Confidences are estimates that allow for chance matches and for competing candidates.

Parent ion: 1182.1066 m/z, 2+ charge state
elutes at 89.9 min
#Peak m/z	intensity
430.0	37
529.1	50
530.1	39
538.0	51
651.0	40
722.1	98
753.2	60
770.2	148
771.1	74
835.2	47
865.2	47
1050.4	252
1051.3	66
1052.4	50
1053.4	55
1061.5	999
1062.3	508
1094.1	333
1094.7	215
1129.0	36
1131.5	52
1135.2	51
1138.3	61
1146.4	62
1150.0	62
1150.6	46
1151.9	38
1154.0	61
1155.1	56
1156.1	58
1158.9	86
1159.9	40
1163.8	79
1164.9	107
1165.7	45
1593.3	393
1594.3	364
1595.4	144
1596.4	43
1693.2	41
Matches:
1. LQPFGQVPAFQDEAIALFESR - 90%
Modifications: none; Precursor mass error: +1.2 ppm; Explained intensity: 45%; Cleavages seen: 6 of 20; Order not shown by the fragments: L1-Q2, P3-V7, P8-A14, F18-R21
Peak annotations: 538.0 y4 | 651.0 y5 | 722.1 y6 | 835.2 y7 | 1593.3 y14 | 1061.5 y19^2+ | 770.2 b7 | 753.2 b7-NH3 | 771.1 b7 iso1 | 1594.3 y14 iso1

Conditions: Protein cleavage by trypsin. Fragmentation was done with CID. Fragment tolerance: 0.5 m/z.